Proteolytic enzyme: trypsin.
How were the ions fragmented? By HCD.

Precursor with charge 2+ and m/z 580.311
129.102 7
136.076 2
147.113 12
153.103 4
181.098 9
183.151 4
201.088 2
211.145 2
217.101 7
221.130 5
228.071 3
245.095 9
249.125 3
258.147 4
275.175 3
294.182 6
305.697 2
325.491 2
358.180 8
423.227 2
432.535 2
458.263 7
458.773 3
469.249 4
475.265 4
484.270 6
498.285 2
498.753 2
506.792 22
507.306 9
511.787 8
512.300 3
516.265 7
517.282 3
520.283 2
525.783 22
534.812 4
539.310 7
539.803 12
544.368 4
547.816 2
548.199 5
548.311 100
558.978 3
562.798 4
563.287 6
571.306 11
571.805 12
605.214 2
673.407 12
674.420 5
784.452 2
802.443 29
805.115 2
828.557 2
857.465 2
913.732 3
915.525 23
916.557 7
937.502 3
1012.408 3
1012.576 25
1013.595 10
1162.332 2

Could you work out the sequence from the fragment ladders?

For precursor m/z 580.311 and charge 2+: neutral mass 1158.607 Da.

With water plus a proton (19.018) as the starting point, the y ladder from the C-terminus reads:
y1 147.113: +128.095 = K
y2 275.175: +128.062 = Q
y 673.407: +398.232 = an unresolved gap
y 802.443: +129.036 = E
y 915.525: +113.082 = L/I
y 1012.576: +97.051 = P
Subtract the last y ion from the whole peptide (MH+): 147.04 = M(+15.99)

Starting from a proton (1.007), the b series reads from the N-terminus:
b2 245.095: +244.088 = a gap that may be D + E, or M(+15.99) + P (this step gives no order)
b3 358.180: +113.085 = L/I

These steps get as far as M[Oxidation]PLE[gap 398.232]QK, leaving the gaps open. Each L may be isoleucine.

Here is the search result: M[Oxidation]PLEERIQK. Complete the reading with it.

Gap 398.232 -> ERI (398.228)
Its calculated mass is 1158.607 Da, and the precursor gives 1158.607.

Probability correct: 99%
Peaks accounted for: 129.102: y(1)-H2O; 147.113: y(1); 181.098: b(2)-CH4SO; 217.101: a(2); 245.095: b(2); 258.147: y(2)-NH3; 275.175: y(2); 294.182: b(3)-CH4SO; 358.180: b(3); 423.227: b(4)-CH4SO; 458.263: y(7)++; 498.285: y(8)-NH3++; 506.792: y(8)++; 548.311: precursor-CH4SO++; 571.306: precursor-H2O++; 571.805: precursor-H2O++ iso1; 673.407: y(5); 802.443: y(6); 915.525: y(7); 1012.576: y(8)